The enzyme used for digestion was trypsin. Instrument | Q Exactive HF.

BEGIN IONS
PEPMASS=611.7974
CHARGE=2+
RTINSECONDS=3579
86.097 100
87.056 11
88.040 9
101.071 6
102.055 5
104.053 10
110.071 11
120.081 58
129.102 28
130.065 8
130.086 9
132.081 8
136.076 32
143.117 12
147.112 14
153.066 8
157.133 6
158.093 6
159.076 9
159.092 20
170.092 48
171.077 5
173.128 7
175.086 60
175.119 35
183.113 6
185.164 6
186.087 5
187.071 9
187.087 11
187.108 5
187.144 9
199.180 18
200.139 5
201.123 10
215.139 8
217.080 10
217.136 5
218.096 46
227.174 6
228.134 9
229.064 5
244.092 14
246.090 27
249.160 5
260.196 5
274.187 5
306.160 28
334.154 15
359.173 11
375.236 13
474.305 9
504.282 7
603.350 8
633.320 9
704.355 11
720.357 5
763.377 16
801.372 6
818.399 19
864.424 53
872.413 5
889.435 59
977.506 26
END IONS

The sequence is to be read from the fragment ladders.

The precursor appears at m/z 611.7974 with charge 2+; its neutral mass is 1221.580 Da.

y ladder, read from the C-terminal end, beginning with water plus a proton (19.018):
y1 175.119: +156.101 = R
y2 274.187: +99.068 = V
y3 375.236: +101.049 = T
y4 504.282: +129.046 = E
y5 633.320: +129.038 = E
y6 704.355: +71.035 = A
y7 818.399: +114.044 = N
y8 889.435: +71.036 = A
From the last y ion to the whole peptide (MH+): 333.15 = a mass that would fit F + W

These singly charged ions give only part of the sequence: {333.15}ANAEETVR.

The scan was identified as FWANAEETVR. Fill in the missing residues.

333.15 = FW (calculated 333.148)
Peptide mass: 1221.578 Da (calculated).

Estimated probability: 0.99
Labelled peaks:
| m/z | ion |
|---|---|
| 87.056 | N immonium |
| 102.055 | E immonium |
| 120.081 | F immonium |
| 158.093 | y1-NH3 |
| 159.092 | W immonium |
| 175.119 | y1 |
| 274.187 | y2 |
| 306.160 | a2 |
| 334.154 | b2 |
| 375.236 | y3 |
| 504.282 | y4 |
| 633.320 | y5 |
| 704.355 | y6 |
| 801.372 | y7-NH3 |
| 818.399 | y7 |
| 872.413 | y8-NH3 |
| 889.435 | y8 |